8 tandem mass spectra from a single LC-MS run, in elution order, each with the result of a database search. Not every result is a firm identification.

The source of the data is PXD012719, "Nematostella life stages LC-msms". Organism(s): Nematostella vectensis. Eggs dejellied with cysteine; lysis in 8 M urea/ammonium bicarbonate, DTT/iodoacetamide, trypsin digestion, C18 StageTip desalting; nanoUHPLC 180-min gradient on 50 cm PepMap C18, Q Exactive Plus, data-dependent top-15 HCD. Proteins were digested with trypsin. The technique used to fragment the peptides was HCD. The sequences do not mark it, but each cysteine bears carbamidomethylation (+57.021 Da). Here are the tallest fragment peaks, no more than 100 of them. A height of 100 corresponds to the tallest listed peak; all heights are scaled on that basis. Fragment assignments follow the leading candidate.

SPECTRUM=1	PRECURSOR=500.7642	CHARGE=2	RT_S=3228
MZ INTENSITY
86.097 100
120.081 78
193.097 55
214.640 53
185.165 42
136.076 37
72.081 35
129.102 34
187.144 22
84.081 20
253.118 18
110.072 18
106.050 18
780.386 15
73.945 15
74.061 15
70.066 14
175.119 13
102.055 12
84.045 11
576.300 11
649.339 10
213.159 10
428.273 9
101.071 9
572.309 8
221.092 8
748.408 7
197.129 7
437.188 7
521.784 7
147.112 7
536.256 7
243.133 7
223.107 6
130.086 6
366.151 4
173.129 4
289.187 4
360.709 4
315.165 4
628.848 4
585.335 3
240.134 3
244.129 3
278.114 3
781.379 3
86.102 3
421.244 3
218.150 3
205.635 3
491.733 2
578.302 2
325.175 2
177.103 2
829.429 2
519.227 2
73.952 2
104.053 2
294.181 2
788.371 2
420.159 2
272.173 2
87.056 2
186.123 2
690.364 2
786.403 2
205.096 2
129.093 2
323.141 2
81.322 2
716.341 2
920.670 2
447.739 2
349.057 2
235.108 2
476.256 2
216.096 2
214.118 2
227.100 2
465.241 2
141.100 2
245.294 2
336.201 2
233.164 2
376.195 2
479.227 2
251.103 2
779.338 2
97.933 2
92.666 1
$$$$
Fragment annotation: none
Putative peptide: none found

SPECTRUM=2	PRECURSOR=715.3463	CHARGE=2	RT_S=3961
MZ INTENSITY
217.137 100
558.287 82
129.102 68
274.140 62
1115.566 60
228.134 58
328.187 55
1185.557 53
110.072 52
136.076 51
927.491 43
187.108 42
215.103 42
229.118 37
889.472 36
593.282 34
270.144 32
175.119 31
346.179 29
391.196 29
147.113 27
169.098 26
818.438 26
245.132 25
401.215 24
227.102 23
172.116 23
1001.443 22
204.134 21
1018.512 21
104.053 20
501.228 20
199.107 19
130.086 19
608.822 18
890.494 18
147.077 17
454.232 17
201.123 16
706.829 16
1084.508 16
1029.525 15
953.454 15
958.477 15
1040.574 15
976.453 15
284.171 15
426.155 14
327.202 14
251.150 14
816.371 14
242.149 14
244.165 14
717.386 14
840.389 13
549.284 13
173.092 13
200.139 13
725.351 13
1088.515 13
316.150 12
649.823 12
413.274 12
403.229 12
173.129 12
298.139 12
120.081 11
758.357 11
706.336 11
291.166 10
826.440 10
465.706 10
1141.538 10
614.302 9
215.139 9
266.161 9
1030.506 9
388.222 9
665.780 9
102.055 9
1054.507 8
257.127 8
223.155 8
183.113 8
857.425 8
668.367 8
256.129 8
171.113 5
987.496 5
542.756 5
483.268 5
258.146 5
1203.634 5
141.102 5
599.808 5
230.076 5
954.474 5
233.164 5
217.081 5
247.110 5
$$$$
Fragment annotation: 104.053: Imm-M, 129.102: y1-H2O+, 130.086: y1-NH3+, 136.076: Imm-Y, 147.113: y1+, 187.108: y2-NH3+, 204.134: y2+, 217.137: a2+, 245.132: b2+, 274.140: y3-NH3+, 291.166: y3+, 346.179: b3+, 454.232: y4+, 542.756: y9++, 593.282: y10++, 649.823: y11++, 706.336: p-H2O++, 706.829: p-NH3++, 725.351: y6+, 840.389: y7+, 976.453: b8+, 1084.508: y9+, 1185.557: y10+
Putative peptide: MITMLDRDYSGK (0.99)

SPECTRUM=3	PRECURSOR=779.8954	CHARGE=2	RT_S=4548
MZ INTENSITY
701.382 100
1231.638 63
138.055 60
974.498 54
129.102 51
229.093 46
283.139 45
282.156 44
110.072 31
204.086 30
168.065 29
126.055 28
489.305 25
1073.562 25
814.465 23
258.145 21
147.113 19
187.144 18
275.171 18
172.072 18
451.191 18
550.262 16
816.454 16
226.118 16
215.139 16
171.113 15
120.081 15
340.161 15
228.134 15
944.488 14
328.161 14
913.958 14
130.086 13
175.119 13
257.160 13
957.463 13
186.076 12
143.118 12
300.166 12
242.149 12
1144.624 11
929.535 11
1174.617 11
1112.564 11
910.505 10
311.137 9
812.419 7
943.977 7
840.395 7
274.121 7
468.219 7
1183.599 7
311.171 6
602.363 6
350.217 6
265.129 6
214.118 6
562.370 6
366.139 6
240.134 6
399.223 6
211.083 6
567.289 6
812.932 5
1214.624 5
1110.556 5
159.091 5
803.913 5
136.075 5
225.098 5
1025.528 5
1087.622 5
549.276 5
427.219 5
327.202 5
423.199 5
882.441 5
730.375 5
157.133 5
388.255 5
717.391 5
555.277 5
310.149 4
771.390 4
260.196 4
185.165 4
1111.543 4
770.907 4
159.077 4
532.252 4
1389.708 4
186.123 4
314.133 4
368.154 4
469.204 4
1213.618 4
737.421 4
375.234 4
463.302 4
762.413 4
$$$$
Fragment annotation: 129.102: y1-H2O+, 130.086: y1-NH3+, 147.113: y1+, 172.072: b2+, 211.083: b3-H2O+, 214.118: internal GVG, 229.093: b3+, 257.160: y2-H2O+, 258.145: y2-NH3+, 275.171: y2+, 300.166: a4+, 310.149: b4-H2O+, 311.137: b4-NH3+, 314.133: internal PDT, 328.161: b4+, 368.154: b5-NH3+, 388.255: y3+, 399.223: y7-NH3++, 427.219: internal LPDT, 468.219: b6-H2O+, 469.204: b6-NH3+, 489.305: y4+, 555.277: internal PDTIQ, 567.289: b7-H2O+, 701.382: y6+, 771.390: p-NH3++, 814.465: y7+, 840.395: b9-H2O+, 957.463: y8-NH3+, 974.498: y8+, 1073.562: y9+, 1174.617: y10+, 1213.618: y11-H2O+, 1214.624: y11-NH3+, 1231.638: y11+
Putative peptide: GNGVGTVCLPDTIQK (0.99)

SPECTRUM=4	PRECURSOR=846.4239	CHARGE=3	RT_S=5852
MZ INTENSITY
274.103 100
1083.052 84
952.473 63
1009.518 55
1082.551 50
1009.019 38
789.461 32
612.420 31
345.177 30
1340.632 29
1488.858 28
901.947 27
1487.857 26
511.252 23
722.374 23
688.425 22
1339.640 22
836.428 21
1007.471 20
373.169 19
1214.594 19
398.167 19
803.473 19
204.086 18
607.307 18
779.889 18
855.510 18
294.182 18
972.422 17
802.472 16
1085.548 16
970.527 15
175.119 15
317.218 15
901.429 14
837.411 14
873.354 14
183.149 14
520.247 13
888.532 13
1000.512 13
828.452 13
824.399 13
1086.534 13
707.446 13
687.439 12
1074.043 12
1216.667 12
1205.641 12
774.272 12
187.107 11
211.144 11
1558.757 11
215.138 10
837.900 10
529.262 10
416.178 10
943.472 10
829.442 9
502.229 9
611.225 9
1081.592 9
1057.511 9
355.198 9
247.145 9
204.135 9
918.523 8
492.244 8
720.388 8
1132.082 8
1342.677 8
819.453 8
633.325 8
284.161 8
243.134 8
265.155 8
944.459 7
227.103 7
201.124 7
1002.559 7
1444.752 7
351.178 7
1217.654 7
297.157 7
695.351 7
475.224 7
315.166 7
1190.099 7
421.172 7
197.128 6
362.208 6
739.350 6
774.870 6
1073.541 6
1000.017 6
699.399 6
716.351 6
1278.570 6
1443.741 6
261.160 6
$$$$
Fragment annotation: 175.119: y1+, 274.103: b3+, 345.177: a4+, 362.208: internal FLT, 373.169: b4+, 492.244: a5+, 502.229: b5-H2O+, 520.247: b5+, 612.420: y5+, 633.325: b6+, 716.351: b7-H2O+, 722.374: y12++, 774.870: b14-H2O++, 779.889: y13++, 836.428: y14++, 855.510: y7+, 901.947: y15++, 943.472: y16-H2O++, 952.473: y16++, 970.527: y8+, 1000.017: y17-H2O++, 1000.512: y17-NH3++, 1009.019: y17++, 1009.518: y17++ isotope, 1073.541: y18-H2O++, 1074.043: y18-NH3++, 1082.551: y18++, 1083.052: y18++ isotope, 1085.548: y9+, 1132.082: y19++, 1214.594: y10+, 1342.677: y11+, 1443.741: y12+, 1444.752: y12+ isotope, 1558.757: y13+
Putative peptide: TGDVFLTMIDTKEDDNEPLKVR selected as M+1 (0.99)

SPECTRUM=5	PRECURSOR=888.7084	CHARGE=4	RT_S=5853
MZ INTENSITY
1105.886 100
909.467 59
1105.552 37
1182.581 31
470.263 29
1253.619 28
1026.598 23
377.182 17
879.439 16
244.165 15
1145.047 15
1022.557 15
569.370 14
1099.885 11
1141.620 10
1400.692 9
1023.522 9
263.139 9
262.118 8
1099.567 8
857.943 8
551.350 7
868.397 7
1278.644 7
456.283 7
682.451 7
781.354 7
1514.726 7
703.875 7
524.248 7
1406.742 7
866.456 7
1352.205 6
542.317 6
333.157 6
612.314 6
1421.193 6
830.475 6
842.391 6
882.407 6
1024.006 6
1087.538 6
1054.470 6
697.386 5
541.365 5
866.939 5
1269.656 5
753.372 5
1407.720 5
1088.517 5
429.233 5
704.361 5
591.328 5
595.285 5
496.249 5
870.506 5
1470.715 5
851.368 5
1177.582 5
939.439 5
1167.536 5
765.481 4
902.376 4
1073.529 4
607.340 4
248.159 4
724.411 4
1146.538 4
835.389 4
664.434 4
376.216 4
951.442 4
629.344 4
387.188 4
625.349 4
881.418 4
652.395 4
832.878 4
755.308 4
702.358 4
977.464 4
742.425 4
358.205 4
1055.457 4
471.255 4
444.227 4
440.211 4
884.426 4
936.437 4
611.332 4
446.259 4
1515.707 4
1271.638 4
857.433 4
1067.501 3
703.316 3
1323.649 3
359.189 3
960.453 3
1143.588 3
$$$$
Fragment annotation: 248.159: y2+, 358.205: y3-H2O+, 359.189: y3-NH3+, 376.216: y3+, 444.227: b9-H2O++, 703.875: y13++, 830.475: y8+, 1026.598: y10+, 1105.552: y31+++, 1105.886: y31+++ isotope, 1141.620: y11+, 1269.656: y12+, 1352.205: y25++, 1406.742: y13+
Putative peptide: HVPTGWGIGPHTDYEAVTILHQDPVGGLQVQTK selected as M+1 (0.70)

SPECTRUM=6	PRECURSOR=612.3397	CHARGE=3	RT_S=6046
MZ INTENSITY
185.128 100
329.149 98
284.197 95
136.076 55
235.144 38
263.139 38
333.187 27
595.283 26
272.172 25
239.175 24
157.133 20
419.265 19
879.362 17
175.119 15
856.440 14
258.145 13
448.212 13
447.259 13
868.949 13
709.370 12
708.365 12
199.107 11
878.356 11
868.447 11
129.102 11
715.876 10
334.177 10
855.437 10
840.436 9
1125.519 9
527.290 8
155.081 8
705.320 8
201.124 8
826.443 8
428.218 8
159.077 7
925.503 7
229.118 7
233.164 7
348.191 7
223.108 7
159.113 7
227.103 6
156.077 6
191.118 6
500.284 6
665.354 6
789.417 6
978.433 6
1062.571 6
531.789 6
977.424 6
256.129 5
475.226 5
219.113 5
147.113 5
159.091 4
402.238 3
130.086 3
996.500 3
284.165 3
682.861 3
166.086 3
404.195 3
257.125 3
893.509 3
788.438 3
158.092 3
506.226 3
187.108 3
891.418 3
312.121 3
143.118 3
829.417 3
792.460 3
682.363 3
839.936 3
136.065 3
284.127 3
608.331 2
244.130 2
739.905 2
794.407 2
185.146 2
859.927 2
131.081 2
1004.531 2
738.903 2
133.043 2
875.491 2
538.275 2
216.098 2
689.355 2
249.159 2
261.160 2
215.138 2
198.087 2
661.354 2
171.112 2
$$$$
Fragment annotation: 131.081: a2+, 158.092: y1-NH3+, 159.077: b2+, 175.119: y1+, 258.145: b3+, 272.172: y2+, 527.290: y5+, 531.789: y10++, 682.363: y13++, 682.861: y13++ isotope, 738.903: y14++, 788.438: y15++, 826.443: y8+, 925.503: y9+, 1062.571: y10+
Putative peptide: SAVVIGMIHVDALPGTPR selected as M+2 (0.85)

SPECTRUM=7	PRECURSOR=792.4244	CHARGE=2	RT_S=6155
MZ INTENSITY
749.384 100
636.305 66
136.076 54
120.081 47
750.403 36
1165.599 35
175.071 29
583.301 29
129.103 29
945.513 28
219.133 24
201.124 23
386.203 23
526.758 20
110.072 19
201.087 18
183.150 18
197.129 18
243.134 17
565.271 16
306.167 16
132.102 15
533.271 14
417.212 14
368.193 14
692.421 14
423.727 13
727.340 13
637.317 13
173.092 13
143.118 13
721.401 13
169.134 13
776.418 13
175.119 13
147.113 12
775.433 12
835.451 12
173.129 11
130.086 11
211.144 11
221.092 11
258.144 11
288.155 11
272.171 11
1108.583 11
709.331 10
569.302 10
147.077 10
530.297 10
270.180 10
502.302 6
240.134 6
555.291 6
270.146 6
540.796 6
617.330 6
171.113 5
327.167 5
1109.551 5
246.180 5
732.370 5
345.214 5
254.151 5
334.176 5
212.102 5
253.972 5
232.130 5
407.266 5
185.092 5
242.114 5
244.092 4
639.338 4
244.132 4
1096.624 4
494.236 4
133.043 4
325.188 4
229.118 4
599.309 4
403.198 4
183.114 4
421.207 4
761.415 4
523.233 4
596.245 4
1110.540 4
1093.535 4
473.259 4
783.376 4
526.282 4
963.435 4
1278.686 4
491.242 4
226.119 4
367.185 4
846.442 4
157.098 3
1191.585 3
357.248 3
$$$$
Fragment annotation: 110.072: Imm-H, 132.102: y1+, 136.076: Imm-Y, 201.124: y2-H2O+, 219.133: y2+, 240.134: internal GIS-H2O, 258.144: internal GIS, 288.155: y3-H2O+, 306.167: y3+, 334.176: internal YGI, 417.212: internal PVYG, 421.207: internal YGIS, 423.727: b8++, 473.259: b9++, 494.236: b4+, 530.297: internal PVYGI, 565.271: b5+, 583.301: b11++, 617.330: internal PVYGIS, 636.305: b6+, 639.338: y6+, 721.401: a7+, 732.370: b7-NH3+, 749.384: b7+, 835.451: y8+, 846.442: b8+, 945.513: b9+, 1108.583: b10+, 1165.599: b11+, 1278.686: b12+
Putative peptide: INEHAAIPVYGISSL (0.98)

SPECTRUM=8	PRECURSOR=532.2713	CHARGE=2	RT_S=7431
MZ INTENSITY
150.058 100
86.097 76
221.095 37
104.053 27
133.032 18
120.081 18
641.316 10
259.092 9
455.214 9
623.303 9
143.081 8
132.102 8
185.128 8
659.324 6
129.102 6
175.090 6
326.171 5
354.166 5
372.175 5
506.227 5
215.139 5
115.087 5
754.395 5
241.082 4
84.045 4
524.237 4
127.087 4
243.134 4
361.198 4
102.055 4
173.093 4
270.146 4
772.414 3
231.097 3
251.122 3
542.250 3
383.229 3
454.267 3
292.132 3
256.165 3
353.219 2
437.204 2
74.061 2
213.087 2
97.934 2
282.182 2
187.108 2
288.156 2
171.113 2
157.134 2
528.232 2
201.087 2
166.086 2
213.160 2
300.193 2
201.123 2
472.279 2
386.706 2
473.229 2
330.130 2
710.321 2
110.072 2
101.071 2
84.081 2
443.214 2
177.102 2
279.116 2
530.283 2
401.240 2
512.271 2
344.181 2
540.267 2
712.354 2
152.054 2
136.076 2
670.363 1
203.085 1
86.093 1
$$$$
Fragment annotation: 74.061: Imm-T, 84.045: Imm-E-H2O, 86.097: Imm-L/I, 102.055: a1+, 104.053: Imm-M, 115.087: internal AA-CO, 143.081: internal AA, 150.058: y1+, 157.134: internal LA-CO, 185.128: internal LA, 187.108: internal SV, 203.085: y2-H2O+, 213.160: internal VL, 215.139: internal IT, 221.095: y2+, 231.097: a2+, 241.082: b2-H2O+, 243.134: internal EI, 256.165: internal LAA, 259.092: b2+, 270.146: internal TSV-H2O, 282.182: internal SVL-H2O, 288.156: internal TSV, 292.132: y3+, 300.193: internal SVL, 344.181: a3+, 354.166: b3-H2O+, 372.175: b3+, 401.240: internal ITSV, 455.214: b4-H2O+, 473.229: b4+, 542.250: b5-H2O+, 641.316: b6-H2O+, 659.324: b6+, 754.395: b7-H2O+, 772.414: b7+
Putative peptide: EEITSVLAAM (0.99)